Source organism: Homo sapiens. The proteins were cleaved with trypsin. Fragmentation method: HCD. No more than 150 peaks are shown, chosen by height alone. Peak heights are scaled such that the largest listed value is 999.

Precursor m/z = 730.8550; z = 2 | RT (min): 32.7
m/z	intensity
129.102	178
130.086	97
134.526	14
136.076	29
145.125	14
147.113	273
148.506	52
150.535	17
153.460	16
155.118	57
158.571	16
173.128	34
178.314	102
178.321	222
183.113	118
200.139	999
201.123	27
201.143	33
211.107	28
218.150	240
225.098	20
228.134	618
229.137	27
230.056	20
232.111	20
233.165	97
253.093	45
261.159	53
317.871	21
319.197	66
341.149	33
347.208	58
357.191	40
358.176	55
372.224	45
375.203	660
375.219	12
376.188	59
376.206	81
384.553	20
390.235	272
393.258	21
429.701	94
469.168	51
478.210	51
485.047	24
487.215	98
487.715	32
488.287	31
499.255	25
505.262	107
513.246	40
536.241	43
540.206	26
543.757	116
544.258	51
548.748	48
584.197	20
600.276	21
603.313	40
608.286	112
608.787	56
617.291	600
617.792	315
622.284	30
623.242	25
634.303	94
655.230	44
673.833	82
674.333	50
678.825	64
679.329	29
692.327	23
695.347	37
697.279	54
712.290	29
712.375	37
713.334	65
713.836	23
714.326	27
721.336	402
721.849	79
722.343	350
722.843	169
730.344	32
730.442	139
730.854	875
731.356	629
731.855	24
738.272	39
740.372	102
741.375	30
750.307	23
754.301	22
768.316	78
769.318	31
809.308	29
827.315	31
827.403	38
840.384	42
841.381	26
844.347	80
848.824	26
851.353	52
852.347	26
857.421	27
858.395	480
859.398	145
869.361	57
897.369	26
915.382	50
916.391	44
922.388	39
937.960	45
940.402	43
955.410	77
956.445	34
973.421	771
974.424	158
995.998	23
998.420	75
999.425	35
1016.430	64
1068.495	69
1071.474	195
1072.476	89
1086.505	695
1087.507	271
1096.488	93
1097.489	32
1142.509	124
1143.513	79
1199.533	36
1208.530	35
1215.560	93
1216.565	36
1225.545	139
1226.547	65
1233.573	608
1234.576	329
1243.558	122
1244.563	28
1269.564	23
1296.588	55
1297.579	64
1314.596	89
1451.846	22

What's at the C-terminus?
Lysine (K)

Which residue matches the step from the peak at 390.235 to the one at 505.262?
The difference is 115.027, which corresponds to asparagine (N) with deamidation, residue mass 115.027.

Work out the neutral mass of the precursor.
Taking the proton mass 1.00728 off the m/z and then multiplying by 2 gives 1459.695 Da.

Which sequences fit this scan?
NLFLN[Deamidated]HSEN[Deamidated]ATAK
Confidence in the match: confident

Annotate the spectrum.
y1 +K at 147.113, y2 +A at 218.150, y3 +T at 319.197, y4 +A at 390.235, y5 +N[Deamidated] at 505.262, y6 +E at 634.303, y7 +S at 721.336, y8 +H at 858.395, y8 2+ at 429.701, y9 +N[Deamidated] at 973.421, y9 2+ at 487.215, y10 +L at 1086.505, y10 2+ at 543.757, y11 +F at 1233.573, y11 2+ at 617.291, y12 2+ +L at 673.833, b2 +NL at 228.134, b3 +F at 375.203, b4 +L at 488.287, b5 +N[Deamidated] at 603.313, b6 +H at 740.372, b7 +S at 827.403, b8 +E at 956.445, b9 +N[Deamidated] at 1071.474, b9 2+ at 536.241, b10 +A at 1142.509, b11 +T at 1243.558, b11 2+ at 622.284, b12 +A at 1314.596, y1-H2O at 129.102, y1-NH3 at 130.086, y2-NH3 at 201.123, y4-H2O at 372.224, y8-H2O at 840.384, y9-H2O at 955.410, y9-H2O 2+ at 478.210, y10-H2O at 1068.495, y11-H2O at 1215.560, y11-H2O 2+ at 608.286, b2-NH3 at 211.107, b3-H2O at 357.191, b3-NH3 at 358.176, b11-H2O at 1225.545, b12-H2O at 1296.588, b12-NH3 at 1297.579, a2 at 200.139, a3 at 347.208, a6 at 712.375, parent-H2O 2+ at 721.849, parent 2+ at 730.854, internal HS at 225.098, internal LF-CO at 233.165, internal N[Deamidated]H at 253.093, internal LF at 261.159, internal FLN[Deamidated] at 376.188, internal N[Deamidated]HSE at 469.168, internal FLN[Deamidated]H at 513.246, a2 isotope at 201.143, b2 isotope at 229.137, b3 isotope at 376.206, y9 2+ isotope at 487.715, y10 2+ isotope at 544.258, y11-H2O 2+ isotope at 608.787, y11 2+ isotope at 617.792, y12 2+ isotope at 674.333, y7 isotope at 722.343, parent 2+ isotope at 731.356, parent 2+ 2nd isotope at 731.855, b6 isotope at 741.375, y8-H2O isotope at 841.381, y8 isotope at 859.398, y9 isotope at 974.424, b9 isotope at 1072.476, y10 isotope at 1087.507, b10 isotope at 1143.513, y11-H2O isotope at 1216.565, b11-H2O isotope at 1226.547, y11 isotope at 1234.576, b11 isotope at 1244.563

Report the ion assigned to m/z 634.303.
m/z 634.303 is assigned as y6, that is, the last 6 residues (ENATAK), charge 1+.

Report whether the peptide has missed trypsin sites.
Missed sites: 0.

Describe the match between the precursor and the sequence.
Theoretical m/z = 730.8544, thus error = +0.8 ppm.